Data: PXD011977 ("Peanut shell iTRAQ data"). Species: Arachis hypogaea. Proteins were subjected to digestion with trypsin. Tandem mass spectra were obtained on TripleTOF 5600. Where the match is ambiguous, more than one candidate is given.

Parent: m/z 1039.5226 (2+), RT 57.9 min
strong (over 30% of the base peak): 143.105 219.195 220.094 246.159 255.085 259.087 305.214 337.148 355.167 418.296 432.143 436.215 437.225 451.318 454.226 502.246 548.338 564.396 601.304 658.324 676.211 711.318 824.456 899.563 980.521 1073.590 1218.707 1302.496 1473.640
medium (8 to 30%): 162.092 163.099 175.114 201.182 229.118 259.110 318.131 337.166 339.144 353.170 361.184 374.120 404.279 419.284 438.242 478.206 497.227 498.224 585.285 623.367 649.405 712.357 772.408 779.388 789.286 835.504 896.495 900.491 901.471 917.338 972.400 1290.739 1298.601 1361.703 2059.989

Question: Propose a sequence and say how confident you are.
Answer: (+42.01)-MEEDEIAGYVTAYLK(+304.21)
Probability: 99%

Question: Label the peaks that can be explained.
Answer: 305.214 is whole tag; 432.143 is b3; 451.318 is y1; 564.396 is y2; 676.211 is b5; 789.286 is b6; 899.563 is y5; 917.338 is b8; 1218.707 is y8

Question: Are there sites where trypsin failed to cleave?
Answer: No site was missed.

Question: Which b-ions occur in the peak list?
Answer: b3, b5, b6 and b8.